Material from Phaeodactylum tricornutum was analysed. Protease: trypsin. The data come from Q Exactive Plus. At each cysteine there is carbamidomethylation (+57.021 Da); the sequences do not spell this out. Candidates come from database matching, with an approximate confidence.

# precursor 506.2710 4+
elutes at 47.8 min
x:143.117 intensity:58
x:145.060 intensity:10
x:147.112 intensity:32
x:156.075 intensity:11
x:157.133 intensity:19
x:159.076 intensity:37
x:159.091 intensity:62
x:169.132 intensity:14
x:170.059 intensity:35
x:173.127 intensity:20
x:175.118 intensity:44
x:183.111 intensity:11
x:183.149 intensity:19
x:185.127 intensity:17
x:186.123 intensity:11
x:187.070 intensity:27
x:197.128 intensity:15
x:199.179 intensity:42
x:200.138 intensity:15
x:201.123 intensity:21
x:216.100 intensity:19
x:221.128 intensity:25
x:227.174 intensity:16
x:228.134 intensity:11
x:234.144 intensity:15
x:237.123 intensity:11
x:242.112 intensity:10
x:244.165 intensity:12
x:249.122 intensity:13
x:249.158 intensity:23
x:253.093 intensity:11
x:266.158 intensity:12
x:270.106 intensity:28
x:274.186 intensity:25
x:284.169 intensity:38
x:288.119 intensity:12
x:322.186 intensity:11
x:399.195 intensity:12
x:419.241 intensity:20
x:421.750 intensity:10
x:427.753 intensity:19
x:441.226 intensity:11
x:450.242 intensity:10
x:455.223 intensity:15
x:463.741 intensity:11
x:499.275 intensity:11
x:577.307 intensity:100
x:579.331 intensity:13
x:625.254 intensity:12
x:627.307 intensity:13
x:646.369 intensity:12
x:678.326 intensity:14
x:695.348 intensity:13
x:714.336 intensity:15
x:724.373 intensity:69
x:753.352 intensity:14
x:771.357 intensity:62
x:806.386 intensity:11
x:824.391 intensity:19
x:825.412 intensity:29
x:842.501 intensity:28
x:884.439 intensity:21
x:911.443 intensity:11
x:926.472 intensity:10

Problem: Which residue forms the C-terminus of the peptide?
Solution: Lysine, K.

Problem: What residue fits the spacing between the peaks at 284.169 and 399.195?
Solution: A gap of 115.026 fits aspartate (D), residue mass 115.027.

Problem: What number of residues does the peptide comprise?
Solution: 18 amino acid residues.

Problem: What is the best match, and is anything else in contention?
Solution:
  VPWKESNLALIGSDLDHK 0.99

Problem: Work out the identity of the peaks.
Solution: 147.112 = y1, 159.091 = immonium W, 169.132 = a2, 197.128 = b2, 266.158 = y2-18, 284.169 = y2, 399.195 = y3, 627.307 = y5, 714.336 = y6, 753.352 = y7-18, 771.357 = y7, 824.391 = b7-17, 884.439 = y8

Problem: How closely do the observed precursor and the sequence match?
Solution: Theoretical m/z = 506.2718, thus error = -1.6 ppm.

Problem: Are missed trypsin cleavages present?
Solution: Yes; the enzyme missed 1, after K4.

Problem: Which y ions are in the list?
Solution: y1, y2, y3, y5, y6, y7 and y8.